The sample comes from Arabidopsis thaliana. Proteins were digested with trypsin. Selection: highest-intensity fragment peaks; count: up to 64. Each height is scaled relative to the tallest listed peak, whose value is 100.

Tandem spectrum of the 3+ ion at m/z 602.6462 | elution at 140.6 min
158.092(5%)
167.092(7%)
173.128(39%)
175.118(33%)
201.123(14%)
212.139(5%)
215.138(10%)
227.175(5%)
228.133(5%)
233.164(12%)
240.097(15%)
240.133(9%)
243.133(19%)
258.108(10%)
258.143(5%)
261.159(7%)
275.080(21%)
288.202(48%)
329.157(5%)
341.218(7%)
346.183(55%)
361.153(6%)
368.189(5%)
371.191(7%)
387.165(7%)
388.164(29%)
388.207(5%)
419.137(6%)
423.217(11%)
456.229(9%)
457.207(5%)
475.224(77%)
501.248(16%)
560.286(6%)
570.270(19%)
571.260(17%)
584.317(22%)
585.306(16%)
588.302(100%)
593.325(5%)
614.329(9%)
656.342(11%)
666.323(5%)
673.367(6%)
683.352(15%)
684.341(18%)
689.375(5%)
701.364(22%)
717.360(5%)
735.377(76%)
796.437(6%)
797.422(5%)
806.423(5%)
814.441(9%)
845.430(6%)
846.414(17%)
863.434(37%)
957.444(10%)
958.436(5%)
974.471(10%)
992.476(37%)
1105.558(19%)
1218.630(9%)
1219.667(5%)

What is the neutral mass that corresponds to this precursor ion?
The expression (m/z − 1.00728) × 3 evaluates to 1804.917 Da.

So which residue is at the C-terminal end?
R (arginine).

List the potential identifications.
SIC(cam)NLLIEQFLEGNR
Estimated confidence: 0.99

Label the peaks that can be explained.
175.12  y1
346.18  y3
475.22  y4
588.30  y5
735.38  y6
368.19  y6^2
863.43  y7
992.48  y8
1105.56  y9
201.12  b2
361.15  b3
701.36  b6
814.44  b7
158.09  y1-NH3
329.16  y3-NH3
717.36  y6-H2O
845.43  y7-H2O
846.41  y7-NH3
423.22  y7-H2O^2
974.47  y8-H2O
570.27  b5-H2O
683.35  b6-H2O
684.34  b6-NH3
796.44  b7-H2O
797.42  b7-NH3
173.13  a2
673.37  a6
215.14  int. IE-CO
227.18  int. LL
228.13  int. NL
233.16  int. FL-CO
240.10  int. EQ-H2O
243.13  int. IE
258.11  int. EQ
261.16  int. FL
275.08  int. C(cam)N
341.22  int. NLL
371.19  int. IEQ
388.16  int. IC(cam)N
501.25  int. IC(cam)NL

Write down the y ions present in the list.
y1, y3, y4, y5, y6, y7, y8 and y9.

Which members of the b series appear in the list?
b2, b3, b6 and b7.

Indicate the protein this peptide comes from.
DExH-box ATP-dependent RNA helicase DExH16, mitochondrial (SUV3, Q9SMX1), residues 539 to 553; it is shared, with other genes numbering 2.

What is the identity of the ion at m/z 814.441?
Peak at m/z 814.441, assigned b7: the first 7 residues (SICNLLI), charge 1+.